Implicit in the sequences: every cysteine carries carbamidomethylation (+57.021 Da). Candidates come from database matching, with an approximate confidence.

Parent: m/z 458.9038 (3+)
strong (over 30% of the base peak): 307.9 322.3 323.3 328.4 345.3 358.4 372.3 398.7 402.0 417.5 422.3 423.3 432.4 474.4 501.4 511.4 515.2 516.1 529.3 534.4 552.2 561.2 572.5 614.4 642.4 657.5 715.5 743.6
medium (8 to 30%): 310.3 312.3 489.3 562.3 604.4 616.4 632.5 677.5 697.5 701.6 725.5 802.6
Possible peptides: {"[+42.0106]-RNESLTATDGLR": "less likely, 35%"}
Precursor neutral mass: 1373.690 Da
Fragment annotation: 345.3 (y3+), 372.3 (b6++), 516.1 (b9++), 529.3 (b4+), 561.2 (y5+), 562.3 (y5+ isotope), 632.5 (y6+), 642.4 (b5+), 725.5 (b6-H2O+)

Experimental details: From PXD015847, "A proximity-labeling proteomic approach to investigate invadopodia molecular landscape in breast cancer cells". Species sampled: Homo sapiens. The sample: strain: MDA-MB-231; material: cells; extract: avidin pulldown of biotinylated proteins. For digestion, trypsin was used. Instrument for these spectra: LTQ Orbitrap Velos. MS2 resolution: low (0.5 m/z tolerance).